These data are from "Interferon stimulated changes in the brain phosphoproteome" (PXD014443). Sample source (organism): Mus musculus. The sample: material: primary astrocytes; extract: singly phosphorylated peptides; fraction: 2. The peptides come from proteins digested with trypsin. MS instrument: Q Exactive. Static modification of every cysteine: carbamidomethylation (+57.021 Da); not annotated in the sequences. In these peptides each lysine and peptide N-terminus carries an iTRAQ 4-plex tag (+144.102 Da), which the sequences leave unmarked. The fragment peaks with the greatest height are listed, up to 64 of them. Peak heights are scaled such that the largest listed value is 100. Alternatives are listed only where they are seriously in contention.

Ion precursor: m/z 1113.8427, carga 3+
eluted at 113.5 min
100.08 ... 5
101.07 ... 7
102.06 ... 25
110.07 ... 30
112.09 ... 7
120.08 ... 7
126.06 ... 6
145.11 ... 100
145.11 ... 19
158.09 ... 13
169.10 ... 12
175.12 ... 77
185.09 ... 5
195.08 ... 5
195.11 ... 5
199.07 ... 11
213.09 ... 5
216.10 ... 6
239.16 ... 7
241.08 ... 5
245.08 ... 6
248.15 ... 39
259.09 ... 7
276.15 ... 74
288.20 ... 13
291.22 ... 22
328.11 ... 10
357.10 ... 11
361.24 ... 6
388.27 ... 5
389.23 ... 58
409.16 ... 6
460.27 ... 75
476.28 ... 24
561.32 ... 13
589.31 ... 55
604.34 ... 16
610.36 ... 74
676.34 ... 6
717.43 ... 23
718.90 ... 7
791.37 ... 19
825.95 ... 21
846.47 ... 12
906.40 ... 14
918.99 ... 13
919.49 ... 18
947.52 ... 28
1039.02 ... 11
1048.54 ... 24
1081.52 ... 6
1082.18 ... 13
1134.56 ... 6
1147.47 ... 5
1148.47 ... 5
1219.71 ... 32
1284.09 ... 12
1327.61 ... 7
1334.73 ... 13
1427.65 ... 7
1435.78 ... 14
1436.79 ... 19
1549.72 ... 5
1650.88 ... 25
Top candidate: MLAESDDS[Phospho]GDEESVSQTDKTELQSTLR
Reliability: good
Elemental formula: C126[13C]6H220N35[15N]2O59PS
Theoretical neutral mass: 3338.4952 Da
Mass error: +3.3 ppm
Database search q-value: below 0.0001
Order not shown by the fragments: S8-E12, S13-V14, S15-Q16, S24-T25
Peak labels:
- y1+, 175.12
- y2+, 288.20
- y4+, 476.28
- y5+, 604.34
- y6+, 717.43
- y7+, 846.47
- y8+, 947.52
- y9+, 1219.71
- y9++, 610.36
- y10+, 1334.73
- y11+, 1435.78
- y13+, 1650.88
- y13++, 825.95
- y15++, 918.99
- b1+, 276.15
- b2+, 389.23
- b3+, 460.27
- b4+, 589.31
- b5+, 676.34
- b6+, 791.37
- b7+, 906.40
- y1-NH3+, 158.09
- y17-H2O++, 1039.02
- b10-H3PO4+, 1147.47
- a1+, 248.15
- a2+, 361.24
- a4+, 561.32
- internal SQ, 216.10
- internal EE-H2O, 241.08
- internal DE, 245.08
- internal EE, 259.09
- Q immonium, 101.07
- E immonium, 102.06
- R-NH3 immonium, 112.09
- intact tag, 145.11
- y15++ M+1, 919.49
- b10-H3PO4+ M+1, 1148.47
- y11+ M+1, 1436.79